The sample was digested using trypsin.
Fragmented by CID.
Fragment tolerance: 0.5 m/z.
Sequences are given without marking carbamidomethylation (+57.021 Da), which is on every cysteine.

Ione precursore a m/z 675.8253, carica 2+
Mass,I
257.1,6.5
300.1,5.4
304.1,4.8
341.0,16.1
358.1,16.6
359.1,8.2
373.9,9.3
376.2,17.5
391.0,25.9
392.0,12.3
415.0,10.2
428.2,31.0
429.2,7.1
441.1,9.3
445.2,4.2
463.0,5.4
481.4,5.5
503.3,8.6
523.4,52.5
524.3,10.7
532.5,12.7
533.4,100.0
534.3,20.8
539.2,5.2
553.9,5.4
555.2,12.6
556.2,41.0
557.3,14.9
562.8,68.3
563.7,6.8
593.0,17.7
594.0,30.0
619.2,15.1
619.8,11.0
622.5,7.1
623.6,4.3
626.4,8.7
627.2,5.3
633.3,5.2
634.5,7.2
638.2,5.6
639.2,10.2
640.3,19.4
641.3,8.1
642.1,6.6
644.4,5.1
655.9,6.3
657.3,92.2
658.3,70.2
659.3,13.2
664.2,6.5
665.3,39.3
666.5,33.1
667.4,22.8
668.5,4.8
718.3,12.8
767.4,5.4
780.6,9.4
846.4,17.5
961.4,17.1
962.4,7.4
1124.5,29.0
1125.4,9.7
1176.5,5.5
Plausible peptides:
- ILYDQYNHER - very high
Mods: none
Molecular formula: C60H87N17O19
Calculated mass: 1349.6364 Da
Mass error: -0.3 ppm
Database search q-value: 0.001
Residues whose order the peaks leave open: none
Assignments:
* 562.8 = y8++
* 1124.5 = y8+
* 846.4 = y6+
* 961.4 = y7+
* 718.3 = y5+
* 555.2 = y4+
* 1125.4 = y8+ 13C
* 441.1 = y3+
* 962.4 = y7+ 13C
* 1176.5 = b9+
* 481.4 = y7++
* 633.3 = b5+
* 304.1 = y2+